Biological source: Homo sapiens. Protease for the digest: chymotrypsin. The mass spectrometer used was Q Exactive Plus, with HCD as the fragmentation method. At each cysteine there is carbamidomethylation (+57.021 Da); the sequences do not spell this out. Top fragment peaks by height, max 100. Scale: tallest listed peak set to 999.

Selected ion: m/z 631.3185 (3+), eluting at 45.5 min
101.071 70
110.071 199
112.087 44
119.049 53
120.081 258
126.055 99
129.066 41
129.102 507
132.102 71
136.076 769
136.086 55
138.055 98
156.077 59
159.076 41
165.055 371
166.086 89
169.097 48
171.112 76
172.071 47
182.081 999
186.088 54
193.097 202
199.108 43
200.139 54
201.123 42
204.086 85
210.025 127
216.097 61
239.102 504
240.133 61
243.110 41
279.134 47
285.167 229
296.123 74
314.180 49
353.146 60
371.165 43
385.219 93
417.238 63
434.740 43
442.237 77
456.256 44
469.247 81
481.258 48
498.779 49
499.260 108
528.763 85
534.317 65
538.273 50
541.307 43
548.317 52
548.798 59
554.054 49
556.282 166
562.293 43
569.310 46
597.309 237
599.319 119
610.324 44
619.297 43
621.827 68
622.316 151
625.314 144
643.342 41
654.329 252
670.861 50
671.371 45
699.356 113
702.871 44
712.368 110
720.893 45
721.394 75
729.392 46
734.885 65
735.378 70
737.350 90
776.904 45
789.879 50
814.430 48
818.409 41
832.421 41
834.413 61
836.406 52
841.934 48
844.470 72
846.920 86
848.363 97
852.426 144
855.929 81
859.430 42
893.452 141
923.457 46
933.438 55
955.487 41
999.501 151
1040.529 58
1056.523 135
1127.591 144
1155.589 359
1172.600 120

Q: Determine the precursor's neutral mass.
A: Subtract 1.00728 from the m/z and multiply the result by 3: 1890.934 Da.

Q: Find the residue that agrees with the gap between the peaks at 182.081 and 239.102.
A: Difference 57.021, in line with glycine (G) (residue mass 57.021).

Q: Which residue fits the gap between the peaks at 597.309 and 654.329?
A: It works out to 57.020, which fits glycine (G) (residue mass 57.021).

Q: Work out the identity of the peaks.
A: 182.081 (y1), 239.102 (y2), 296.123 (y3), 353.146 (y4), 737.350 (y9), 893.452 (y11), 1040.529 (y12), 285.167 (b2), 469.247 (b4), 597.309 (b5), 654.329 (b6), 852.426 (b8), 999.501 (b9), 1056.523 (b10), 528.763 (b10^2), 1155.589 (b11), 670.861 (b13^2), 699.356 (b14^2), 734.885 (b15^2), 855.929 (b19^2), 859.430 (y19-18^2), 834.413 (b8-18), 818.409 (b18-18^2), 846.920 (b19-18^2), 569.310 (a5), 1127.591 (a11), 625.314 (parent-18^3), 129.066 (internal GA), 171.112 (internal PT-28), 172.071 (internal GGG), 186.088 (internal QG), 199.108 (internal PT), 216.097 (internal SQ), 243.110 (internal AGGG), 314.180 (internal KGGA), 101.071 (Imm-Q), 112.087 (Imm-R-17), 120.081 (Imm-F), 136.076 (Imm-Y)

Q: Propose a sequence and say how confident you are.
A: RQPSQGPTFGVKGGAAGGGY (confidence 0.99)

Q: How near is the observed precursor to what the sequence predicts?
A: m/z calculated: 631.3185. Resulting error: 0.0 ppm.

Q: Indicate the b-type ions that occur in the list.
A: b2, b4, b5, b6, b8, b9, b10, b11, b13, b14, b15 and b19.